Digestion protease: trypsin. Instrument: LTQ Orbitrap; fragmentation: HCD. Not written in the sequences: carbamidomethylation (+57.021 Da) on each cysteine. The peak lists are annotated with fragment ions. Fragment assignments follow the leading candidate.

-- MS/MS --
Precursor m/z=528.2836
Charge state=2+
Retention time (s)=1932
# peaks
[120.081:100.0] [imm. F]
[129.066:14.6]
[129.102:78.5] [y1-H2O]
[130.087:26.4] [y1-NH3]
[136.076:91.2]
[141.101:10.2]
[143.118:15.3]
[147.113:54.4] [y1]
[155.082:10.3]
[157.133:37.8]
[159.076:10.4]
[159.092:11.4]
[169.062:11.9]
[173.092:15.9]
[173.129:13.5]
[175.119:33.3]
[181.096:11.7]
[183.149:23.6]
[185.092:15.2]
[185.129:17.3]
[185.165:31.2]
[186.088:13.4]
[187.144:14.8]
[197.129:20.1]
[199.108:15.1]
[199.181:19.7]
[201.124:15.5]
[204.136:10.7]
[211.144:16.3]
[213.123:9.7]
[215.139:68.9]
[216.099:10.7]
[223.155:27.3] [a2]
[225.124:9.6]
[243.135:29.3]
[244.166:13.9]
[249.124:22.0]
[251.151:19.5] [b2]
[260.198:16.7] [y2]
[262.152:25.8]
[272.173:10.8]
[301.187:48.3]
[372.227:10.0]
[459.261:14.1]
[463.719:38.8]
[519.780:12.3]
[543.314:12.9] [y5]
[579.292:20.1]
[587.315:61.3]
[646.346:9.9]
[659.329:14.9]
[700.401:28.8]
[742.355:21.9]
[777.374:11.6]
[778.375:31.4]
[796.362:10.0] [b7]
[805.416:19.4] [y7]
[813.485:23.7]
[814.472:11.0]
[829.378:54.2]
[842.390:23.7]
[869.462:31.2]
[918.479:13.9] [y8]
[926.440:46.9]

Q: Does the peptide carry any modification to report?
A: Modifications to report: none.

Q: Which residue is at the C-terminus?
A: Lysine, symbol K.

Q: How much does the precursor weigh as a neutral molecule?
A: The calculation (m/z − 1.00728) × 2 returns 1054.553 Da.

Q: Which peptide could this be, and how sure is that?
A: HLFDGPELK
Estimated confidence: firm, 98%